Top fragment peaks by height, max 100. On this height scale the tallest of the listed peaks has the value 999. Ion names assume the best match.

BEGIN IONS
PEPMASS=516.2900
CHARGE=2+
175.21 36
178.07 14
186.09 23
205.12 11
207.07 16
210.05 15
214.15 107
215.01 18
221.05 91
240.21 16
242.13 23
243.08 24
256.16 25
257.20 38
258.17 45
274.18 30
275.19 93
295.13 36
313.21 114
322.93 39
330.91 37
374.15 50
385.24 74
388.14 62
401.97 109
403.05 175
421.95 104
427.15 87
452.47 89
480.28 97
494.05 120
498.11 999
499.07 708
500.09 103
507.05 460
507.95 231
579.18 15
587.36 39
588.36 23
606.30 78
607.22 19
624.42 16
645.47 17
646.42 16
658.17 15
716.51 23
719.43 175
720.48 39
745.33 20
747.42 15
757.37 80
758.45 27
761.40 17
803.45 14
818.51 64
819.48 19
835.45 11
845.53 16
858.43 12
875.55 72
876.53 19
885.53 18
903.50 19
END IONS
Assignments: 186.09 is a2; 214.15 is b2; 257.20 is y2-H2O; 258.17 is y2-NH3; 275.19 is y2; 295.13 is b3-H2O; 313.21 is b3; 507.05 is prec-H2O²⁺; 606.30 is y5; 607.22 is y5 M+1; 719.43 is y6; 720.48 is y6 M+1; 757.37 is b7; 758.45 is b7 M+1; 818.51 is y7; 819.48 is y7 M+1; 875.55 is y8; 876.53 is y8 M+1; 885.53 is b8
Putative peptide: [Carbamidomethyl]-VGVLSEDKK [0.85]
PTMs: carbamidomethylation on the N-terminus | Formula: C44H78N12O16 | Bonds covered: 6 of 8 | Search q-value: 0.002 | Order not fixed by the main ion series: S5-D7

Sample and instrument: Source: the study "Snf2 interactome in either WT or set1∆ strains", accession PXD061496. In terms of species, the sample is from Saccharomyces cerevisiae. Experimental condition: material: Snf2-GFP affinity purification; extract: GFP nanobody pull-down, in-gel trypsin digest. Peptides were generated by digestion with trypsin. Instrument used: Orbitrap Fusion. Fragment masses are of low resolution, good to about 0.5 m/z.